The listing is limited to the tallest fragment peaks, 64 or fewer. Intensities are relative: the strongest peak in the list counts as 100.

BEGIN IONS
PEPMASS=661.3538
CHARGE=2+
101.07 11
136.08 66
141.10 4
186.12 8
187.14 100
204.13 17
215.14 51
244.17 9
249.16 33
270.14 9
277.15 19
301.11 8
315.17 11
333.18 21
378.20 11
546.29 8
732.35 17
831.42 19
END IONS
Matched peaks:
  136.08 Imm-Y
  186.12 y1-H2O
  187.14 a2
  204.13 y1
  215.14 b2
  249.16 internal LY-CO
  277.15 internal LY
  301.11 internal ADN
  315.17 y2-H2O
  333.18 y2
  378.20 b3
  546.29 y4
  732.35 y6
  831.42 y7
Rank 1: TLYIVADNVEK[Carbamidomethyl]
Reliability: fair, 70%
Alternatives: TLYIVADNVE[Carbamidomethyl]K, speculative, 5%

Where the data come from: The sample comes from Rattus norvegicus. The proteins underwent trypsin digestion.